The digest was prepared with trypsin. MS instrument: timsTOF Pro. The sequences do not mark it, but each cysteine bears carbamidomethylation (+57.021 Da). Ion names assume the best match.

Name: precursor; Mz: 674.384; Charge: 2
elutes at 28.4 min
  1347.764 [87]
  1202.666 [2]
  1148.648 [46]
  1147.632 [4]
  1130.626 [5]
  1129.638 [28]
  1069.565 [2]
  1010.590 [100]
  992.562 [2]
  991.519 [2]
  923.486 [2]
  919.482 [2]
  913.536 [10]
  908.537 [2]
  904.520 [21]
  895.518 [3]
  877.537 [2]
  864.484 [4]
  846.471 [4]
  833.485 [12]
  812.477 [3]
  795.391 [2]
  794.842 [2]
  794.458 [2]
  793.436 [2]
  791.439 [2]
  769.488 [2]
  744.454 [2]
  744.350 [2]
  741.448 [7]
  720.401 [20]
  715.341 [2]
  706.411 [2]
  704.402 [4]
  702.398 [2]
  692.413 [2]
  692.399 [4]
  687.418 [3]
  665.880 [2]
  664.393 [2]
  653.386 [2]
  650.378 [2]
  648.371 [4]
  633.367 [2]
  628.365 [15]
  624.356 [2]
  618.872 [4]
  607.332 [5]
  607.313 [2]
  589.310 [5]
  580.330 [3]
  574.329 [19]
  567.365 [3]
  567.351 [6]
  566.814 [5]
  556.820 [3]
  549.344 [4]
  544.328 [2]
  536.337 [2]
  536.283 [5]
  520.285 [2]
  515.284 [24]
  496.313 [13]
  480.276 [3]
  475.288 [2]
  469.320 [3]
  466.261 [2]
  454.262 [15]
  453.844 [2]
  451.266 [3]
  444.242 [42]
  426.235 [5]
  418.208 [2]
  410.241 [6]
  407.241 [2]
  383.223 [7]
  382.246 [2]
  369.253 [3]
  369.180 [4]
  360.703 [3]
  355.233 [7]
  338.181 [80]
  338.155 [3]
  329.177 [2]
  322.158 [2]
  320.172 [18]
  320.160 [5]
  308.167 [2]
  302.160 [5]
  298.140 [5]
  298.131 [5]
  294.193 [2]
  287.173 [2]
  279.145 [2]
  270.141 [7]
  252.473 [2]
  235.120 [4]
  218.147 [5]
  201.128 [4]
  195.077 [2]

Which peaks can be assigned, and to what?
  218.147 y(2)
  444.242 y(4)
  515.284 y(5)
  628.365 y(6)
  741.448 y(7)
  812.477 y(8)
  913.536 y(9)
  1010.590 y(10)
  1147.632 y(11)
  574.329 y(11)²⁺
  338.181 b(3)
  536.283 b(5)
  607.313 b(6)
  720.401 b(7)
  360.703 b(7)²⁺
  833.485 b(8)
  904.520 b(9)
  1130.626 b(11)
  329.177 y(3)-H2O
  426.235 y(4)-H2O
  895.518 y(9)-H2O
  992.562 y(10)-H2O
  1129.638 y(11)-H2O
  320.172 b(3)-H2O
  589.310 b(6)-H2O
  702.398 b(7)-H2O
  665.880 parent-NH3²⁺
  1347.764 parent
  235.120 internal HP
  298.140 internal APE
  496.313 internal PTAII
  567.351 internal PTAIIA

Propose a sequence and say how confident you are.
SIHPTAIIAPEAK
Confidence: almost certain, 99%